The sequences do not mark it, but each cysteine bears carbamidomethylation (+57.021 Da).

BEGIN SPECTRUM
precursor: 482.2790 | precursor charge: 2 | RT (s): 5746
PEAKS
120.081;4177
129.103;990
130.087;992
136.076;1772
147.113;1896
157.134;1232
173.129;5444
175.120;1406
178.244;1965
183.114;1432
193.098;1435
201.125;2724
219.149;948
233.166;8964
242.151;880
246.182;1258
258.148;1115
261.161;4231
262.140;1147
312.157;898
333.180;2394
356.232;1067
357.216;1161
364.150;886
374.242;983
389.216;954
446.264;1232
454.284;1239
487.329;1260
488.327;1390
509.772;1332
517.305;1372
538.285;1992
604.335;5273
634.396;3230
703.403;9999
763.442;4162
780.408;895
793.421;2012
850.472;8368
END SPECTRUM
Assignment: LFVSAIADK
Est. probability: 99%
Mods: none | Elemental formula: C45H74N10O13 | Mass error: -0.2 ppm | Intensity explained: 54% | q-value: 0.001 | Protein: Galectin (C53D6.7, Q18813) | Position in protein: 195-203 | Protein's organism: Caenorhabditis elegans | Observed mass: 962.543 Da | Order not shown by the fragments: none
Peak assignments: 147.113 [y1+]; 262.140 [y2+]; 333.180 [y3+]; 446.264 [y4+]; 517.305 [y5+]; 604.335 [y6+]; 703.403 [y7+]; 850.472 [y8+]; 261.161 [b2+]; 129.103 [y1-H2O+]; 130.087 [y1-NH3+]; 233.166 [a2+]; 258.148 [internal VSA]; 120.081 [immonium F]
Further peaks fit a co-eluting peptide: LSEFLQVK/2 at m/z 482.28, with 201.125 [b2+]; 246.182 [y2+]; 374.242 [y3+]; 487.329 [y4+]; 634.396 [y5+]; 763.442 [y6+]

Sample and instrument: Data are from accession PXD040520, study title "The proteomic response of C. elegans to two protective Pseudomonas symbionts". Sample organism: Caenorhabditis elegans. Sample details: material: whole body; genotype: wild type; treatment: Pseudomonas lurida MYb11; time: 12 h post L4 (young adult); medium: peptone-free medium plates. Peptides were generated by digestion with trypsin. MS/MS on Orbitrap Fusion Lumos, fragmentation by HCD.